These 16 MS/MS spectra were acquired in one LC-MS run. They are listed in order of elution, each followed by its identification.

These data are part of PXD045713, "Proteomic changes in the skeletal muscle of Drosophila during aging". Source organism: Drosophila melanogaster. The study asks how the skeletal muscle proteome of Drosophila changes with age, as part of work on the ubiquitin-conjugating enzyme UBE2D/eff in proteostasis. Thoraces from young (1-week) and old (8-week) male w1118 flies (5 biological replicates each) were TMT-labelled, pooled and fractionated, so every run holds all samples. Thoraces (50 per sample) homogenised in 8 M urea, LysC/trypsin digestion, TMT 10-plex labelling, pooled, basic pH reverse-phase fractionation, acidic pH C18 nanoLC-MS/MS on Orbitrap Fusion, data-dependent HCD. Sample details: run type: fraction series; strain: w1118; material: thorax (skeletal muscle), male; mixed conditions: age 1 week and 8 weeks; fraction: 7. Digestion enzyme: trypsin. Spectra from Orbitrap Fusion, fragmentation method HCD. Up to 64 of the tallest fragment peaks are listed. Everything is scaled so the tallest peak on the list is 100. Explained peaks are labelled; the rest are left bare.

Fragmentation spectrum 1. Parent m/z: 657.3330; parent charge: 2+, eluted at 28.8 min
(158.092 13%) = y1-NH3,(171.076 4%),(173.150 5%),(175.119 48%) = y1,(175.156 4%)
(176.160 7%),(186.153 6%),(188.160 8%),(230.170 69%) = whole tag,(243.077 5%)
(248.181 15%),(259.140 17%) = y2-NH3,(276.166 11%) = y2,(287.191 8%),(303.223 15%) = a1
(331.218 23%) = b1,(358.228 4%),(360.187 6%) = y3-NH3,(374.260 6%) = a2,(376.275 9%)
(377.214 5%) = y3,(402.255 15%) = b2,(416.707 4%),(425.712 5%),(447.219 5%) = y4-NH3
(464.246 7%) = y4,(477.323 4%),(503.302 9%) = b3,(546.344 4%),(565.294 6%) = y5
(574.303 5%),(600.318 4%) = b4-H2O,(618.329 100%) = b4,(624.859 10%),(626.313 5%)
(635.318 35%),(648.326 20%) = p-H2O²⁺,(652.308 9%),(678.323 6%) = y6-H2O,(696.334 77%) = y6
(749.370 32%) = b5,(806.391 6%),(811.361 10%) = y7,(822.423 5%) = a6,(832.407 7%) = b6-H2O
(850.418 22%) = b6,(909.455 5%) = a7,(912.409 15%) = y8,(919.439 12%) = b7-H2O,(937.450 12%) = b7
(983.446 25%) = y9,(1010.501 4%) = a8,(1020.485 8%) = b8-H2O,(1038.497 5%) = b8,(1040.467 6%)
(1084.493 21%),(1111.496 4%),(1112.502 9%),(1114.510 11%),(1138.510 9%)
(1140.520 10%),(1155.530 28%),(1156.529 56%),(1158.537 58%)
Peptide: (tmt)-TATDMTSTTR
Estimated probability: 99%
Theoretical neutral mass: 1312.6496 Da | Error: +1.4 ppm | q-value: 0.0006

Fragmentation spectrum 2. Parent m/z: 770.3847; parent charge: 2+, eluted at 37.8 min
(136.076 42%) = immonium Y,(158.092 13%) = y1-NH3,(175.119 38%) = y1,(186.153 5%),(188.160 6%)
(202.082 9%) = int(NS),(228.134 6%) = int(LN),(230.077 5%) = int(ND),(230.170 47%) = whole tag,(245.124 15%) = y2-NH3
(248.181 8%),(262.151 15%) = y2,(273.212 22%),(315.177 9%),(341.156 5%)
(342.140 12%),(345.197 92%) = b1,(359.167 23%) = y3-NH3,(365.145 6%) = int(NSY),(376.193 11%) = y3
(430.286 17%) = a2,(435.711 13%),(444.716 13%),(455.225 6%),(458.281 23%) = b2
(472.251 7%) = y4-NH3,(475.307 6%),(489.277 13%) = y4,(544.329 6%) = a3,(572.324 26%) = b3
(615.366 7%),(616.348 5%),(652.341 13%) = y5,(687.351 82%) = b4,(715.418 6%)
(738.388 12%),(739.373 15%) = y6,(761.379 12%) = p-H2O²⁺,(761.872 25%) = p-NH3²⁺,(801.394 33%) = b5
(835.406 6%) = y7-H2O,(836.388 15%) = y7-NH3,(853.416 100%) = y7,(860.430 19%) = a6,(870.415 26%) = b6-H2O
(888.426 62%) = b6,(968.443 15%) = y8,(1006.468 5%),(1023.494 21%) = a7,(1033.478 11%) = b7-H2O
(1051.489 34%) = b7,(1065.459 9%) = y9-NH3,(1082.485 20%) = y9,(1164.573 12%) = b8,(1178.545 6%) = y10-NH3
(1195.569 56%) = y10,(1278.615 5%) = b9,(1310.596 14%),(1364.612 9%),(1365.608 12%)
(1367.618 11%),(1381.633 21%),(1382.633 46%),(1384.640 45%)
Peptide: (tmt)-DLNDNSYLNSR
Estimated probability: 99%
Theoretical neutral mass: 1538.7528 Da | Error: +1.3 ppm | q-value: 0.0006

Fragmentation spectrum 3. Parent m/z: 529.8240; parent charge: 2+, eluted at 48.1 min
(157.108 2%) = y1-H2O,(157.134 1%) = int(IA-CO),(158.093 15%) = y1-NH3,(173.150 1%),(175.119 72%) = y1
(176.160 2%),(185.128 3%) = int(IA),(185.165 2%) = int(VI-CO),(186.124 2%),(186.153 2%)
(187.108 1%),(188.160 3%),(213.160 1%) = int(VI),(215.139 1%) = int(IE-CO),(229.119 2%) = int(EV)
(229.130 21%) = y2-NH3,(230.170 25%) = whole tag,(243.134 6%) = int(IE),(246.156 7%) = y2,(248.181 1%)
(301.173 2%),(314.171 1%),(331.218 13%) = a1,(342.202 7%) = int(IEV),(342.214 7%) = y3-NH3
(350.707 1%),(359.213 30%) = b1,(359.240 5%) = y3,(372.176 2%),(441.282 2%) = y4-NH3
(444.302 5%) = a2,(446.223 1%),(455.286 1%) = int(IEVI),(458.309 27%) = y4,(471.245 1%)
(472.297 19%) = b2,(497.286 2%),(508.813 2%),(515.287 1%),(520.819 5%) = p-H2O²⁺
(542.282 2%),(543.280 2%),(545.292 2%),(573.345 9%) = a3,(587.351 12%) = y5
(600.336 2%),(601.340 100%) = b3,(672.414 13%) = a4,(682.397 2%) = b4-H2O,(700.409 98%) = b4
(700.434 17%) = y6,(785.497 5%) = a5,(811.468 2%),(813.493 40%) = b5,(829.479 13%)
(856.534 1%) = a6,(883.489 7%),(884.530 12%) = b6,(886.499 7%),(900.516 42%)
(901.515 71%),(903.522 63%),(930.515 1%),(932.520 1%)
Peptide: (tmt)-EIEVIAR
Estimated probability: 99%
Theoretical neutral mass: 1057.6334 Da | Error: -0.0 ppm | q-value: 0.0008

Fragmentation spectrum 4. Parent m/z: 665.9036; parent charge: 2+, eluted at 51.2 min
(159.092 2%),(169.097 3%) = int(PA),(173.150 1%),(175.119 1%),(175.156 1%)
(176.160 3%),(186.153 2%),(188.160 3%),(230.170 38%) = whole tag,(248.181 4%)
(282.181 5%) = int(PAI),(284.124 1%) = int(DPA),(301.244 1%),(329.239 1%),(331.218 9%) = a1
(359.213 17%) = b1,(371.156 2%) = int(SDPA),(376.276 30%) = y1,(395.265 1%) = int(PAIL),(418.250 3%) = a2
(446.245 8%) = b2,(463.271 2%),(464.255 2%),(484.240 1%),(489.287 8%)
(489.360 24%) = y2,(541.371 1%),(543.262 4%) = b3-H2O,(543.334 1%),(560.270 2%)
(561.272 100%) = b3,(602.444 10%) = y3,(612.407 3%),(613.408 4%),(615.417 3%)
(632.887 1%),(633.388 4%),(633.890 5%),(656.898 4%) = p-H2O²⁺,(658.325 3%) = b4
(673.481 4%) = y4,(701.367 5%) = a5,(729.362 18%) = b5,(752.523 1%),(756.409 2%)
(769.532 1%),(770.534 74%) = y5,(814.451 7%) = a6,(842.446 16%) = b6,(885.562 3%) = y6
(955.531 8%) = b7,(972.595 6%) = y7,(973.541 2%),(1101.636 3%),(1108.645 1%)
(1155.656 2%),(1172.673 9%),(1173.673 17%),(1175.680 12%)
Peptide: (tmt)-ESDPAILK(tmt)
Estimated probability: 99%
Theoretical neutral mass: 1329.7910 Da | Error: +1.3 ppm | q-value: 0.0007

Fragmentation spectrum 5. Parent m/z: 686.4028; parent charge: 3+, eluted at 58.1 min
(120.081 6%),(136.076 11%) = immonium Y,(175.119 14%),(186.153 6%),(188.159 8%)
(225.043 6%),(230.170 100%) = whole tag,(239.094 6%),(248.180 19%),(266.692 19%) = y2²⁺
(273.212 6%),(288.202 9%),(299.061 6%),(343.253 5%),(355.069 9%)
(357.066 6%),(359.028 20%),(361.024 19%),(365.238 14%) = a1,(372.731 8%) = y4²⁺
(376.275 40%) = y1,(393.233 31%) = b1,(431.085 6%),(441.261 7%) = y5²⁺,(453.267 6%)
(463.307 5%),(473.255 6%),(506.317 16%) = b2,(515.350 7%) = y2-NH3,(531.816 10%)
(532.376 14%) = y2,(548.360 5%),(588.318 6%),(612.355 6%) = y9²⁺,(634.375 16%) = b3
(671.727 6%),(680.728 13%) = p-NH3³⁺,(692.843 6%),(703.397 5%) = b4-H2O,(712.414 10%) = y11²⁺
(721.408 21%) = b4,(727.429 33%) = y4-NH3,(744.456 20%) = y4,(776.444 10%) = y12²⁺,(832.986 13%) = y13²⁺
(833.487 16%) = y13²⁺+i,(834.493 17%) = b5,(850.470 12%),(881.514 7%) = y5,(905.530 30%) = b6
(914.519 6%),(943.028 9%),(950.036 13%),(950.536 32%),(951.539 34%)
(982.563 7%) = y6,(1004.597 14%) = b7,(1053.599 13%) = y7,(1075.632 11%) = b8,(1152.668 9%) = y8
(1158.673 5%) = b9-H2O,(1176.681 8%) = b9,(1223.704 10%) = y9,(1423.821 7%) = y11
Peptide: (tmt)-YLQSLAVATHPDRK(tmt)
Estimated probability: 99%
Theoretical neutral mass: 2056.1835 Da | Error: +1.5 ppm | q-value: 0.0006

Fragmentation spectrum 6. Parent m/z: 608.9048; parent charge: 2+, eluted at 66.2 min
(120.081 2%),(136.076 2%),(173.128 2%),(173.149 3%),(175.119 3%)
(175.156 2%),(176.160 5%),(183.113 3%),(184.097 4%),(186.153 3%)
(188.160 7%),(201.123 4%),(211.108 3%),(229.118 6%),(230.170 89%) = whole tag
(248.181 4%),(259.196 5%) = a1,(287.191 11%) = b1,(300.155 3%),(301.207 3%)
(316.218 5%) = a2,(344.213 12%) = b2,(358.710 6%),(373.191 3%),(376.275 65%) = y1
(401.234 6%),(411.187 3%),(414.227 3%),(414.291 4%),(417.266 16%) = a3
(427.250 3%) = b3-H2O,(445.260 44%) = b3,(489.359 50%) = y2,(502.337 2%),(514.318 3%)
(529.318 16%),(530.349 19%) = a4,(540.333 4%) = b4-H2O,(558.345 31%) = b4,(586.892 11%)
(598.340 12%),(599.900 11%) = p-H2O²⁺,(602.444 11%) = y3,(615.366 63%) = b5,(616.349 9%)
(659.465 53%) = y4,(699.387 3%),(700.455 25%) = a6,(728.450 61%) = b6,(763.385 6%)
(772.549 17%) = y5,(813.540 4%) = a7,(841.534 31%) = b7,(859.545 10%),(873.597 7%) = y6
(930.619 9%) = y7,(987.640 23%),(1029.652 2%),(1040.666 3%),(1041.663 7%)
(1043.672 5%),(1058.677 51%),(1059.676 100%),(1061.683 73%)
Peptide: (tmt)-GGTIGILK(tmt)
Estimated probability: 99%
Theoretical neutral mass: 1215.7957 Da | Error: -0.5 ppm | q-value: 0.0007

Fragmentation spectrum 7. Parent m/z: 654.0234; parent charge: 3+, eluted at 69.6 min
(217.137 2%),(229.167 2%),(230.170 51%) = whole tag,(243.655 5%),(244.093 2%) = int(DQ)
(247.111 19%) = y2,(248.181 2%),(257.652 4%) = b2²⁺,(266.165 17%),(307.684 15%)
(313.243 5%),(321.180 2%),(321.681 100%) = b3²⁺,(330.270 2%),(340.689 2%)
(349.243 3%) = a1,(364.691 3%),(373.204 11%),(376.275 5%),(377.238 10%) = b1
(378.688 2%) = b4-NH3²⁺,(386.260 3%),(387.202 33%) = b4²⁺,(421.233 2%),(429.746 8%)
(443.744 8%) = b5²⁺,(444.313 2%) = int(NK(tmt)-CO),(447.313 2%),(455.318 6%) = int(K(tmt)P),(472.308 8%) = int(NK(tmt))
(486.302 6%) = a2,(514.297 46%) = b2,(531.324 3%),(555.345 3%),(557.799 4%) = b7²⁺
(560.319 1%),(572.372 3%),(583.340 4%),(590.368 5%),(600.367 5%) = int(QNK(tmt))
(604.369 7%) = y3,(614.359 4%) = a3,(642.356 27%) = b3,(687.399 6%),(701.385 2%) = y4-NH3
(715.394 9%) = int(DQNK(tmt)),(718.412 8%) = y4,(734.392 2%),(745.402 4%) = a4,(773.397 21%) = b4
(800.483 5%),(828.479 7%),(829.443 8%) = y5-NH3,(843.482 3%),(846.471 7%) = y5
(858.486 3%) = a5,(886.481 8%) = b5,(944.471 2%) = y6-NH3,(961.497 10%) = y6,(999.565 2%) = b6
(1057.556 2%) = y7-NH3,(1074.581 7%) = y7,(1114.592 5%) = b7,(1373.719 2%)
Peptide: (tmt)-FHQMILDQNK(tmt)PM
Estimated probability: 99%
Theoretical neutral mass: 1959.0476 Da | Error: +0.4 ppm | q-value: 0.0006

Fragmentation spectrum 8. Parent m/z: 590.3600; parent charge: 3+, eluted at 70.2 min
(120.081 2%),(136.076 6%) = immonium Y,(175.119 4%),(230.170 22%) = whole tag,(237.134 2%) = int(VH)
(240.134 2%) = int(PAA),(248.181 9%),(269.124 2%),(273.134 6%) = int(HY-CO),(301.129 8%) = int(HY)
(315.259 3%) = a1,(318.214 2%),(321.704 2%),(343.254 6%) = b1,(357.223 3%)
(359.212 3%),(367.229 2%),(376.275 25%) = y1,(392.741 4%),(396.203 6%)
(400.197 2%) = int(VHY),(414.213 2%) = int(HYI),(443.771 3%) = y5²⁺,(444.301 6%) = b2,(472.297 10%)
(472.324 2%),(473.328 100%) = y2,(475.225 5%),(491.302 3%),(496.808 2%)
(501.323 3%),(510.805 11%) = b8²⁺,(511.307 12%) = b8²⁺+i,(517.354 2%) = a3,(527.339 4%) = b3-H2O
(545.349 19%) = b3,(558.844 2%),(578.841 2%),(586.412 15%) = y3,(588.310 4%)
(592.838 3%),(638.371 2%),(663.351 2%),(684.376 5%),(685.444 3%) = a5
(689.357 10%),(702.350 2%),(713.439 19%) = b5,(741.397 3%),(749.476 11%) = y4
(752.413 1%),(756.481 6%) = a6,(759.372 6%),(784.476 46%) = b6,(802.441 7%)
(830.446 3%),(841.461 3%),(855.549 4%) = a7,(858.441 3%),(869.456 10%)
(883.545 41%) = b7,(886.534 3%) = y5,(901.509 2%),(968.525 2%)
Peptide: (tmt)-LTTPAAVHYIPK(tmt)
Estimated probability: 99%
Theoretical neutral mass: 1768.0653 Da | Error: -4.0 ppm | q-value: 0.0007

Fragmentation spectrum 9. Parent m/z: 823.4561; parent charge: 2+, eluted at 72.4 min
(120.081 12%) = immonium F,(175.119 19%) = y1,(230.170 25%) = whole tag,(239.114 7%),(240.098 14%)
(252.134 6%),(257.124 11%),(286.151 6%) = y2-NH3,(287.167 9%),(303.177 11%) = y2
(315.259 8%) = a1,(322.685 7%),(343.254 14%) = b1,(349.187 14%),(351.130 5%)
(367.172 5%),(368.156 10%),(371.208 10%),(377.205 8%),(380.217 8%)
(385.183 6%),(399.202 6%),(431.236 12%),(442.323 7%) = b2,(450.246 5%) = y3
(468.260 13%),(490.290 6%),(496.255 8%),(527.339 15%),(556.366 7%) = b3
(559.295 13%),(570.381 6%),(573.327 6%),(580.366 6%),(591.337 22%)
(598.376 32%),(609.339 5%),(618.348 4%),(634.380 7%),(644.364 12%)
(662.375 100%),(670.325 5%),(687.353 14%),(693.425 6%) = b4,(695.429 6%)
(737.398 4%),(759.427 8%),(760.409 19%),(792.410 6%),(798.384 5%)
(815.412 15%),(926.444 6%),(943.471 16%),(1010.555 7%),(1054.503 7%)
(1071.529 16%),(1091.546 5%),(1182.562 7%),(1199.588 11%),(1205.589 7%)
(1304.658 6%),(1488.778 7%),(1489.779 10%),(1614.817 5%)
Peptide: (tmt)-LVNHFVQEFQR
Estimated probability: 90%
Theoretical neutral mass: 1644.8939 Da | Error: +2.3 ppm | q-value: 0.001
Looks chimeric with: (tmt)-M(ox)LTAPPPGFLQQQQQQQQR [z=3] - y3 431.236, b2 490.290, y4 559.295, b3 591.337, b4 662.375, y5 687.353, b5 759.427, y6 815.412, y7 943.471, b8 1010.555, y8 1071.529, y9 1199.588

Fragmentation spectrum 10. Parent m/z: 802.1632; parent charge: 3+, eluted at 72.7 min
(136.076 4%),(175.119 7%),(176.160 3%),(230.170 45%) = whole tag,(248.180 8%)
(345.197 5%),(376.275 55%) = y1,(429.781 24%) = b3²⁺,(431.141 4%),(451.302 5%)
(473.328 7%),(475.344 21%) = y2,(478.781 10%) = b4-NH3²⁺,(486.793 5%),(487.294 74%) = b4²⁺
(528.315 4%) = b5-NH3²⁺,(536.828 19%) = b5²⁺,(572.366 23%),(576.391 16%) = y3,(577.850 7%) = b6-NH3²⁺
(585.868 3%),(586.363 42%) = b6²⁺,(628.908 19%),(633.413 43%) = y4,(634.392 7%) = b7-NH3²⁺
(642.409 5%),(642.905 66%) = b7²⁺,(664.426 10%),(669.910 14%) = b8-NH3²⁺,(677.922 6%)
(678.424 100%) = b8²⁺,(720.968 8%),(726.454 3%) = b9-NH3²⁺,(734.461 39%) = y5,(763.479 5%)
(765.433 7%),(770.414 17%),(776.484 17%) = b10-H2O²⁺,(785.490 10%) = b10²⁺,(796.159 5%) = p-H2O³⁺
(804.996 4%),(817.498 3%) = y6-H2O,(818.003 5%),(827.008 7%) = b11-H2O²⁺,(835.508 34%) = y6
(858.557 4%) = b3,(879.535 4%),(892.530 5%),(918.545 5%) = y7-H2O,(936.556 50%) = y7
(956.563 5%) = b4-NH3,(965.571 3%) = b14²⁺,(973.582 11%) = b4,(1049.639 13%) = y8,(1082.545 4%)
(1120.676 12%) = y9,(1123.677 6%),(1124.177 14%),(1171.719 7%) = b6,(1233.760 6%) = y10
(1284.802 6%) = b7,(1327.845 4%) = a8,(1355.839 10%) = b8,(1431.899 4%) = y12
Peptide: (tmt)-RK(tmt)DDVVLAITTTGTVK(tmt)
Estimated probability: 99%
Theoretical neutral mass: 2403.4669 Da | Error: +0.3 ppm | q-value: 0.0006

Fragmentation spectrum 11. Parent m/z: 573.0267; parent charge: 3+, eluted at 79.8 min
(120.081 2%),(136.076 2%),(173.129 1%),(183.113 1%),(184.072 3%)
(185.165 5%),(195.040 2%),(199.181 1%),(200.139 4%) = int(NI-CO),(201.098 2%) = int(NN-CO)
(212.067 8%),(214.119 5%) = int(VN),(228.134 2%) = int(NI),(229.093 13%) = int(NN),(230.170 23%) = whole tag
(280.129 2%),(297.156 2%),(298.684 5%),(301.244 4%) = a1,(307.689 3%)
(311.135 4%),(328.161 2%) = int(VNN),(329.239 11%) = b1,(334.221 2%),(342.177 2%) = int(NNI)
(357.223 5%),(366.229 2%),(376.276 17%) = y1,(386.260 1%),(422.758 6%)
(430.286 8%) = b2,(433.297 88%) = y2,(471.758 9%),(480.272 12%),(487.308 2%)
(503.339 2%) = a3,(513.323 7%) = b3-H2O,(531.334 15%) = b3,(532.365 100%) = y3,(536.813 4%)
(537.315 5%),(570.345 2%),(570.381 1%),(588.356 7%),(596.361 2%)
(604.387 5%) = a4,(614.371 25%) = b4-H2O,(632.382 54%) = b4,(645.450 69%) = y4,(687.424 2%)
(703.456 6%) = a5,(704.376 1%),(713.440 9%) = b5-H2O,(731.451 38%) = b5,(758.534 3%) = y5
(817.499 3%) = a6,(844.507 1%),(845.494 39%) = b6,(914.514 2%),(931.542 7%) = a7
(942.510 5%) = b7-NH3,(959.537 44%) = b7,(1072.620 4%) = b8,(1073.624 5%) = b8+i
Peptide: (tmt)-VTTTVNNIIVGK(tmt)
Estimated probability: 99%
Theoretical neutral mass: 1716.0551 Da | Error: +1.8 ppm | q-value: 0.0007

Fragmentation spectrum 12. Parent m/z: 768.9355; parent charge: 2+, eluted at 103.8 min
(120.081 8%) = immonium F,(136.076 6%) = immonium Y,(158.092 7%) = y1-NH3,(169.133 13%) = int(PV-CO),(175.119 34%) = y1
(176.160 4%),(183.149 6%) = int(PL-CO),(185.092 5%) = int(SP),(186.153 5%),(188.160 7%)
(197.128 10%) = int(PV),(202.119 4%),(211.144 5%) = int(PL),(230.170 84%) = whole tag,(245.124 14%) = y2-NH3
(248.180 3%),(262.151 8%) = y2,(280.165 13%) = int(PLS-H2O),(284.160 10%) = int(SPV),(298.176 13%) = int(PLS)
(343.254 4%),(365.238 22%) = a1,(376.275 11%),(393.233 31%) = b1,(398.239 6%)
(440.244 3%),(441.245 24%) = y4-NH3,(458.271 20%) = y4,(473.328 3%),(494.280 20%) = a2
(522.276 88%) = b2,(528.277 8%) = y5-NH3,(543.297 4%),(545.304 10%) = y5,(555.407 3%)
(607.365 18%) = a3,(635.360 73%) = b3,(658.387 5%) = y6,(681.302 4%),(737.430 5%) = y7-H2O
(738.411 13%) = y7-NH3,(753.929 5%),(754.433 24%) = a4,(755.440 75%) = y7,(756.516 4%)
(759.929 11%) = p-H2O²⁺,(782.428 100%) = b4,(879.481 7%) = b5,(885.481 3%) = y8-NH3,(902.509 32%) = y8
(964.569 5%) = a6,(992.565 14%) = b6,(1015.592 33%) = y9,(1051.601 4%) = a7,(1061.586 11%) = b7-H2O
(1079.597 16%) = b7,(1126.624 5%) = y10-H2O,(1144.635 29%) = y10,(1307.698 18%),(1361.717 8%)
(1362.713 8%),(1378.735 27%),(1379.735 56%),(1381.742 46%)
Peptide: (tmt)-YELFPLSPVSR
Estimated probability: 99%
Theoretical neutral mass: 1535.8551 Da | Error: +0.9 ppm | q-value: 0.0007

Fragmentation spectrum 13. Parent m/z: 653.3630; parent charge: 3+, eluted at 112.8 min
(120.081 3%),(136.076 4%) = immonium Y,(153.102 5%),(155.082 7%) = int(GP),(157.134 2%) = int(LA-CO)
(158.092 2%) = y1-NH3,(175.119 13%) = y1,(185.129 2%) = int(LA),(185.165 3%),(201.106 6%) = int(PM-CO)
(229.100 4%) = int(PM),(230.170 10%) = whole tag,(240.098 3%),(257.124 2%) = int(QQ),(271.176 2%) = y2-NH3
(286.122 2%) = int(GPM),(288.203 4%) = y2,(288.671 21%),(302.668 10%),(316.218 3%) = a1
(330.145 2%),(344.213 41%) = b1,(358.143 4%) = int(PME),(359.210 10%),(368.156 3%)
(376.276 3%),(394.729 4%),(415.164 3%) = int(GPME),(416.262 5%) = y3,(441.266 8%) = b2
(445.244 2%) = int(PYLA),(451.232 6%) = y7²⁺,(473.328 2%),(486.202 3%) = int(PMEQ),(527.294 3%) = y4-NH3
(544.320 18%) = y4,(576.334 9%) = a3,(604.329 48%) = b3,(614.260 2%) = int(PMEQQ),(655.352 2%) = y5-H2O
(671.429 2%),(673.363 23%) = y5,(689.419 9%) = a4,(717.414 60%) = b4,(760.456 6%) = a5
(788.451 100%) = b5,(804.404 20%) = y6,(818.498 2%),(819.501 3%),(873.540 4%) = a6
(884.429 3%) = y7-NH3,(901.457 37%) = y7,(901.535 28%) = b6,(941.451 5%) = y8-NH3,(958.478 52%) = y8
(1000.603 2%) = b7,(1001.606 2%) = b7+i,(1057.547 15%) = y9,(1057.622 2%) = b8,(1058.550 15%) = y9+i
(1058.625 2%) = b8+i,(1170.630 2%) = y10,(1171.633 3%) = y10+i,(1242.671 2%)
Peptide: (tmt)-NPYLALVGPMEQQLR
Estimated probability: 99%
Theoretical neutral mass: 1957.0658 Da | Error: +0.7 ppm | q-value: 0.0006

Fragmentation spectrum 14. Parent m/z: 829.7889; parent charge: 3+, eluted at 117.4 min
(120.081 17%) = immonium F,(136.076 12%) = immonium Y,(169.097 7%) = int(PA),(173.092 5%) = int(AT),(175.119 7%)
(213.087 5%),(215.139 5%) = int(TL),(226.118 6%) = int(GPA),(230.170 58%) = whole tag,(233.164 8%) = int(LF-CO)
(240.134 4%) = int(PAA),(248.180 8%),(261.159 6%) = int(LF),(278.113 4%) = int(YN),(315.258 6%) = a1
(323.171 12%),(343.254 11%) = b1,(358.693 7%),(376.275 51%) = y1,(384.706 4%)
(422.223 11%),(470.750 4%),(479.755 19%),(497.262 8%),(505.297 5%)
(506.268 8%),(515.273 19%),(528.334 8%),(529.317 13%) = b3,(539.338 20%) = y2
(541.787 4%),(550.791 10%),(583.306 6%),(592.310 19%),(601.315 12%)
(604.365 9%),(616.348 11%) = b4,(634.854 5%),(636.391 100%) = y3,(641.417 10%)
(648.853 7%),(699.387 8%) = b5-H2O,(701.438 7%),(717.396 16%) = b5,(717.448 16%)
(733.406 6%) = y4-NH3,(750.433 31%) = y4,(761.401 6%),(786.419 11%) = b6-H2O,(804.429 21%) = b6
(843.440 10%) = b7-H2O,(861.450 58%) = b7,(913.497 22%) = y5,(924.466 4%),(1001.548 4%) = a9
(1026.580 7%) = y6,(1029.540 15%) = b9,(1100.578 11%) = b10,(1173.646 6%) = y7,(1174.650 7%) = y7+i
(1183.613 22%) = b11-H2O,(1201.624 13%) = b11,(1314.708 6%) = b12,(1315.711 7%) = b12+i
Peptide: (tmt)-IGESTSGPAATLFIYNPYK(tmt)
Estimated probability: 99%
Theoretical neutral mass: 2486.3463 Da | Error: -0.6 ppm | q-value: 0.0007

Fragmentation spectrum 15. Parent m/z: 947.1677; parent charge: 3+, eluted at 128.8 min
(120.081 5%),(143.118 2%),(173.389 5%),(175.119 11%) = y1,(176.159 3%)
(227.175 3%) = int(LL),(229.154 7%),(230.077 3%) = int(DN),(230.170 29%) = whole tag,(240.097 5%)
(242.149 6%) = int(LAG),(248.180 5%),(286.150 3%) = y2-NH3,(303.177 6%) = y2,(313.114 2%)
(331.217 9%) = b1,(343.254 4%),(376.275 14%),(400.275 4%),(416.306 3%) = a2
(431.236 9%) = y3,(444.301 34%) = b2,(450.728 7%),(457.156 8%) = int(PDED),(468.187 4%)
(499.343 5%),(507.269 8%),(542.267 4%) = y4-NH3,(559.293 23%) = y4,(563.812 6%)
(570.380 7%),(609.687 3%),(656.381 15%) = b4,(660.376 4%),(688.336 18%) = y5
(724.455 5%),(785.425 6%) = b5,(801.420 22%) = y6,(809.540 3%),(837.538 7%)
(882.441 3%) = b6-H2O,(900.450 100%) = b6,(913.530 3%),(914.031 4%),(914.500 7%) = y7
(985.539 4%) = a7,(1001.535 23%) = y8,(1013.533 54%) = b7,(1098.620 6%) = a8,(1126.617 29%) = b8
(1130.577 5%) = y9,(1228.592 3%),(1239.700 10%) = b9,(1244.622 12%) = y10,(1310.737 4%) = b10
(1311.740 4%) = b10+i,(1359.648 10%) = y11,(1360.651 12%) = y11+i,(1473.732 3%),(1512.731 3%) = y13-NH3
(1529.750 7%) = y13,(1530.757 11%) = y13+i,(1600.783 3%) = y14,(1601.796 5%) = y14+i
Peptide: (tmt)-TLPDEDLLLAGLDNESILEQQQR
Estimated probability: 99%
Theoretical neutral mass: 2838.4814 Da | Error: -0.0 ppm | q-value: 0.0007

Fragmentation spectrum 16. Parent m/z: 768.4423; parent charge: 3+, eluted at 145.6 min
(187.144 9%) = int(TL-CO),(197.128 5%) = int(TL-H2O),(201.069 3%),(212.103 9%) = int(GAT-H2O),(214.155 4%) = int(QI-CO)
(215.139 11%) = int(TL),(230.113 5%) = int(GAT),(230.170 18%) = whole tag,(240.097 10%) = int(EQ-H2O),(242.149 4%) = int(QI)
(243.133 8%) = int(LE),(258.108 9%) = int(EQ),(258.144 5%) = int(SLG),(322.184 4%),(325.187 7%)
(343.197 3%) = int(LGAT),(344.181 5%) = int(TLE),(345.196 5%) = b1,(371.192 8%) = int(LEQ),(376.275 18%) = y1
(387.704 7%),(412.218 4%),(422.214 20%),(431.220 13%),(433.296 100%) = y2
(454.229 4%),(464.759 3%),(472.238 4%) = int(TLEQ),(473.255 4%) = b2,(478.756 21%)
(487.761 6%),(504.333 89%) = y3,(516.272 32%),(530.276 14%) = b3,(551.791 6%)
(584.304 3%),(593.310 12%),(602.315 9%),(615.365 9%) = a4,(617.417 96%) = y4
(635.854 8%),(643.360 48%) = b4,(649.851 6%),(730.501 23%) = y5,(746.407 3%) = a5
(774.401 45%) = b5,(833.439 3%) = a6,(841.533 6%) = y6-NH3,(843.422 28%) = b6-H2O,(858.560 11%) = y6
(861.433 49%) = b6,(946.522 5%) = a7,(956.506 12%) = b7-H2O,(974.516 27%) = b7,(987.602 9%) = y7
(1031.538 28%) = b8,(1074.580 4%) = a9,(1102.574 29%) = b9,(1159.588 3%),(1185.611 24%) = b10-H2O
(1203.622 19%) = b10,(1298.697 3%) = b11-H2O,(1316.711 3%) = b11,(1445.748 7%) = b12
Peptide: (tmt)-DQGIMSLGATLEQIIAGK(tmt)
Estimated probability: 99%
Theoretical neutral mass: 2302.2972 Da | Error: +3.4 ppm | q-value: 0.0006